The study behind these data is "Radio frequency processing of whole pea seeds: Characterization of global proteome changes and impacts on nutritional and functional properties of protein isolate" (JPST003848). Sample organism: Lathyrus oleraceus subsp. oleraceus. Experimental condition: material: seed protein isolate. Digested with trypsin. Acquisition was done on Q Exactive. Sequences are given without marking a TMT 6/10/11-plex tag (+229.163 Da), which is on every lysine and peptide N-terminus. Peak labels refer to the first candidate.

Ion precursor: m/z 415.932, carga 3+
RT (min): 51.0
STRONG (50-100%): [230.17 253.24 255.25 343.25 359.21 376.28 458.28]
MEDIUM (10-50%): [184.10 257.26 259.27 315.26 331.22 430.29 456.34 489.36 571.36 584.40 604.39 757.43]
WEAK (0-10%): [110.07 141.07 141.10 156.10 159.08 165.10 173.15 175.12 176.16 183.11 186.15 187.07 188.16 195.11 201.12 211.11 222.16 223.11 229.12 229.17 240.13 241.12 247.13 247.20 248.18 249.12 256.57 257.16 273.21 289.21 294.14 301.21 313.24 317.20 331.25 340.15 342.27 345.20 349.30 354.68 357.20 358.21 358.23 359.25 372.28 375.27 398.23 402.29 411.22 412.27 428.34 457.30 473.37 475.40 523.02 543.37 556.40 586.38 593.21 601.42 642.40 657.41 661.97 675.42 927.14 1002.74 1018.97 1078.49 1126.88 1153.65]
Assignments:
376.28,y1
489.36,y2
604.39,y3
675.42,y4
359.21,b1
458.28,b2
571.36,b3
642.40,b4
757.43,b5
359.25,y1-NH3
586.38,y3-H2O
657.41,y4-H2O
331.22,a1
430.29,a2
543.37,a3
159.08,AD-CO internal
187.07,AD internal
201.12,DL-CO internal
229.12,DL internal
230.17,whole tag
Interpretation: EVIADLK (prob. 0.99)
Mods: only the fixed ones | Calculated monoisotopic mass: 1244.7746 Da | Explained intensity: 54% | Stretches of unproven order: none